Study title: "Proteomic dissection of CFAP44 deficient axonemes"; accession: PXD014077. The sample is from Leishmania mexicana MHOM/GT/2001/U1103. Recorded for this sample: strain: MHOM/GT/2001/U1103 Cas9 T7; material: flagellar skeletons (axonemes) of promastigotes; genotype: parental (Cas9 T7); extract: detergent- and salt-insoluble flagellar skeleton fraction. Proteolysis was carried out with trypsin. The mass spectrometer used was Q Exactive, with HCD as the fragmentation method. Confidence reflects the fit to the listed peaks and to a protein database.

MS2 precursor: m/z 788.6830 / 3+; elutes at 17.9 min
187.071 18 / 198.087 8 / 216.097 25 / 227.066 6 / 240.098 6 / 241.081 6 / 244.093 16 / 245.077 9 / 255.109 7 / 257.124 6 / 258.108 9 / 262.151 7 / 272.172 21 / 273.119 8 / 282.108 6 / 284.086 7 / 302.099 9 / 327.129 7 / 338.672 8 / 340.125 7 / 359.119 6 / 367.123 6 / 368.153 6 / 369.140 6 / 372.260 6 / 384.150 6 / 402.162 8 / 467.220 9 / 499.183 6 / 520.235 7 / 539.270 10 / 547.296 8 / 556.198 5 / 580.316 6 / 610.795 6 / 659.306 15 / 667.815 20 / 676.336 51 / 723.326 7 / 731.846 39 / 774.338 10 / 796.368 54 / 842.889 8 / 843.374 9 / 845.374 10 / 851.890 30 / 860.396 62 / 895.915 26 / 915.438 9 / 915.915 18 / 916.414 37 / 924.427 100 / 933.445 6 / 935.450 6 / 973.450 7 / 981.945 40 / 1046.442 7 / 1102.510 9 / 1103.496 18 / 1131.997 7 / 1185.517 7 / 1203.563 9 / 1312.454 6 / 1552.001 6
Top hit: TGGGEDGAQEQNTSVAADEERSR, 99%
Formula: C90H146N32O43
Precursor error: +2.1 ppm
Explained intensity: 81%
Backbone bonds with an ion: 15 of 22
Protein match: Cilia- and flagella-associated protein 206 (LMXM_36_6030, E9AU38)
Measured neutral mass: 2363.027 Da
Fragment ions:
187.071 18 (internal-GE) / 198.087 8 (b3-H2O) / 216.097 25 (b3) / 227.066 6 (internal-ED-H2O) / 240.098 6 (internal-QE-H2O) / 241.081 6 (none) / 244.093 16 (internal-GGE) / 245.077 9 (internal-ED) / 255.109 7 (b4-H2O) / 257.124 6 (internal-GAQ) / 258.108 9 (internal-QE) / 262.151 7 (y2) / 272.172 21 (none) / 273.119 8 (b4) / 282.108 6 (none) / 284.086 7 (internal-GED-H2O) / 302.099 9 (internal-GED) / 327.129 7 (none) / 338.672 8 (y5²⁺) / 340.125 7 (none) / 359.119 6 (internal-GGED) / 367.123 6 (none) / 368.153 6 (none) / 369.140 6 (none) / 372.260 6 (none) / 384.150 6 (b5-H2O) / 402.162 8 (b5) / 467.220 9 (y8²⁺) / 499.183 6 (b6-H2O) / 520.235 7 (none) / 539.270 10 (none) / 547.296 8 (y4) / 556.198 5 (b7-H2O) / 580.316 6 (none) / 610.795 6 (y11²⁺) / 659.306 15 (y5-NH3) / 667.815 20 (y12²⁺) / 676.336 51 (y5) / 723.326 7 (y13-NH3²⁺) / 731.846 39 (y13²⁺) / 774.338 10 (y6-NH3) / 796.368 54 (y14²⁺) / 842.889 8 (none) / 843.374 9 (none) / 845.374 10 (y7-NH3) / 851.890 30 (y15-NH3²⁺) / 860.396 62 (y15²⁺) / 895.915 26 (y16²⁺) / 915.438 9 (none) / 915.915 18 (y17-NH3²⁺) / 916.414 37 (y8-NH3) / 924.427 100 (y17²⁺) / 933.445 6 (y8) / 935.450 6 (none) / 973.450 7 (none) / 981.945 40 (y18²⁺) / 1046.442 7 (none) / 1102.510 9 (y10-NH3) / 1103.496 18 (none) / 1131.997 7 (y22²⁺) / 1185.517 7 (none) / 1203.563 9 (y11-NH3) / 1312.454 6 (none) / 1552.001 6 (none)